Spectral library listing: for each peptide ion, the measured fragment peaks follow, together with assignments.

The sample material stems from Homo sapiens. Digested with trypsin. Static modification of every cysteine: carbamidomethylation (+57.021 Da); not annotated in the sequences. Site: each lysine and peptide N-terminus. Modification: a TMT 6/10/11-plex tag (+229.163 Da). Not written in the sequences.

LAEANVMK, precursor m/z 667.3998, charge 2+
(173.150, 34)
(175.119, 110)
(176.160, 43)
(188.160, 40)
(195.389, 19)
(196.458, 19)
(201.086, 19) = int AE
(216.595, 19)
(230.170, 1000) = cleaved tag
(248.182, 70)
(315.260, 215) = a1
(319.512, 17)
(343.254, 265) = b1
(376.276, 264) = y1
(386.160, 20)
(386.298, 19) = a2
(414.291, 172) = b2
(457.547, 23)
(507.318, 175) = y2
(515.340, 76) = a3
(543.335, 235) = b3
(606.383, 89) = y3
(614.371, 131) = b4
(648.954, 23)
(720.424, 36) = y4
(728.412, 286) = b5
(791.466, 83) = y5
(799.491, 41) = a6
(827.478, 163) = b6
(886.996, 22)
(920.508, 84) = y6
(958.523, 41) = b7
(976.545, 32)
(991.548, 131) = y7
(1104.612, 43)
(1158.653, 25)
(1159.634, 24)
(1175.649, 130)
(1178.667, 131)
(1248.899, 30)
Est. probability: 99%

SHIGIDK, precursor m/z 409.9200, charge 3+
(110.072, 257) = imm(H)
(111.055, 26)
(136.076, 25)
(143.118, 94) = int IG-CO
(171.113, 14) = int IG
(173.149, 28)
(175.156, 17)
(176.160, 59)
(178.669, 12)
(188.160, 22)
(213.637, 220)
(221.095, 25)
(227.634, 23) = b2(2+)
(230.170, 438) = cleaved tag
(239.104, 14)
(247.197, 14)
(248.180, 57)
(270.178, 17)
(289.208, 64) = a1
(299.191, 59)
(312.688, 18) = b4(2+)
(317.202, 398) = b1
(376.275, 419) = y1
(396.258, 15)
(408.256, 22)
(426.265, 330) = a2
(436.251, 122) = b2-H2O
(445.752, 15)
(454.261, 1000) = b2
(491.302, 421) = y2
(539.349, 25) = a3
(567.341, 18) = b3
(589.346, 21)
(604.386, 88) = y3
(624.369, 120) = b4
(644.784, 14)
(661.407, 318) = y4
(1155.825, 18)
Est. probability: 99%

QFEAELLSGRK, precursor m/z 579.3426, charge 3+
(102.055, 102) = imm(E)
(107.198, 23)
(110.072, 45)
(115.087, 26)
(120.081, 115) = imm(F)
(140.034, 53)
(158.045, 88)
(171.077, 42)
(173.084, 42)
(175.119, 30)
(176.160, 31)
(186.153, 43)
(188.161, 54)
(200.102, 33)
(203.113, 34)
(226.367, 30)
(230.170, 1000) = cleaved tag
(256.119, 55)
(277.117, 25) = int FE
(289.585, 28)
(330.234, 153) = a1
(330.269, 30)
(358.229, 293) = b1
(376.276, 319) = y1
(395.263, 27) = y5(2+)
(423.923, 28)
(451.803, 128) = y6(2+)
(477.301, 31) = a2
(505.297, 130) = b2
(551.844, 45) = y8(2+)
(572.374, 221) = y3-NH3
(589.393, 33) = y3
(606.350, 41) = a3
(606.497, 28)
(634.334, 322) = b3
(659.403, 422) = y4-NH3
(676.432, 41) = y4
(689.886, 238)
(705.375, 269) = b4
(745.414, 44)
(772.491, 173) = y5-NH3
(780.933, 39)
(806.437, 39)
(834.421, 834) = b5
(885.571, 44) = y6-NH3
(902.611, 38)
(919.507, 29) = a6
(947.500, 241) = b6
(1017.957, 29)
(1031.644, 43) = y7
(1102.683, 54) = y8
(1220.640, 41)
(1223.645, 45)
(1378.791, 129) = y10
(1419.760, 129)
(1421.753, 59)
(1423.747, 41)
(1425.773, 116)
(1577.894, 132)
Est. probability: 99%

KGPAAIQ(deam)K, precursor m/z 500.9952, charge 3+
(102.055, 40)
(110.072, 130)
(120.081, 30)
(136.076, 27)
(139.306, 24)
(158.137, 26)
(173.064, 24)
(173.149, 44)
(175.119, 164)
(175.158, 31)
(178.040, 23)
(186.154, 36)
(188.160, 31)
(192.784, 24)
(218.150, 33)
(224.898, 35)
(229.166, 26)
(230.170, 1000) = cleaved tag
(248.180, 30)
(280.221, 36)
(315.259, 101)
(322.728, 33) = b2(2+)
(329.239, 38)
(343.255, 165)
(376.275, 253) = y1
(392.778, 36)
(406.772, 52) = b4(2+)
(428.295, 33)
(442.291, 150) = b5(2+)
(484.834, 33)
(486.322, 30)
(499.343, 43)
(505.322, 204) = y2
(559.424, 28) = a1
(587.432, 25) = b1
(600.492, 25)
(611.371, 24)
(618.401, 95) = y3
(647.714, 24)
(659.396, 328)
(671.436, 29)
(689.441, 108) = y4
(760.469, 39) = y5
(844.499, 38)
(857.535, 31) = y6
(883.574, 51) = b5
(914.549, 212) = y7
(996.656, 28) = b6
(1143.701, 33)
(1184.729, 148)
(1186.724, 106)
(1190.745, 28)
(1192.739, 88)
(1200.931, 29)
(1342.841, 123)
Est. probability: 99%

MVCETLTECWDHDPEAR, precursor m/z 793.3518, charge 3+
(102.055, 64) = imm(E)
(110.072, 353) = imm(H)
(112.838, 49)
(133.043, 211) = imm(C(cam))
(134.328, 48)
(149.637, 51)
(159.092, 192) = imm(W)
(175.119, 201) = y1
(230.170, 213) = cleaved tag
(246.157, 515) = y2
(253.093, 108) = int DH
(361.212, 190) = b1
(430.358, 58)
(454.234, 58)
(460.280, 332) = b2
(472.251, 1000) = y4
(531.262, 123)
(587.328, 242)
(601.736, 64)
(620.310, 106) = b3
(683.329, 64)
(694.319, 80)
(715.462, 191)
(724.342, 85) = y6
(749.355, 259) = b4
(832.384, 85) = b5-H2O
(850.402, 336) = b5
(1513.411, 65)
Est. probability: 99%